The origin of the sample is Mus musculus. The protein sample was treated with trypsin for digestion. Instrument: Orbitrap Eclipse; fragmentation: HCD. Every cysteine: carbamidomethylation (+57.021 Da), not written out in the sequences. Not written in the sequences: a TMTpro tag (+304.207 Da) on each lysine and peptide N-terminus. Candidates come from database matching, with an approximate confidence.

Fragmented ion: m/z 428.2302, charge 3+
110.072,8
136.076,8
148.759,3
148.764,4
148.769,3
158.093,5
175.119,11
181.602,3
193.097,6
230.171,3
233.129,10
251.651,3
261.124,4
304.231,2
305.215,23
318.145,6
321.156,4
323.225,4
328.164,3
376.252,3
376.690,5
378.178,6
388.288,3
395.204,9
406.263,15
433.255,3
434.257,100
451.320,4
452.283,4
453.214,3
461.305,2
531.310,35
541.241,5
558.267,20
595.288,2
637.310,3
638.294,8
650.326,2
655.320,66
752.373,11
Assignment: EPPPYGYR
Conf.: 99%
PTMs: only the fixed ones | Formula: C54[13C]7H88N12[15N]2O16 | Calculated mass: 1281.6678 Da | Precursor error: +0.7 ppm | Matched intensity: 84% | Cleavages seen: 6 of 7 | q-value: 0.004 | Protein match: SNW domain-containing protein 1 (Snw1, Q9CSN1) | Protein positions: 40-47 | Organism: Mus musculus | Measured neutral mass: 1281.669 Da | Residues whose order the peaks leave open: G6-Y7
Fragment ions:
136.08: imm. Y
158.09: y1-NH3
175.12: y1
233.13: int PY-CO
261.12: int PY
305.22: intact tag
318.15: int PYG
321.16: y2-NH3
328.16: y5^2+
376.69: y6^2+
378.18: y3-NH3
395.20: y3
406.26: a1
434.26: b1
531.31: b2
541.24: y4-NH3
558.27: y4
638.29: y5-NH3
655.32: y5
752.37: y6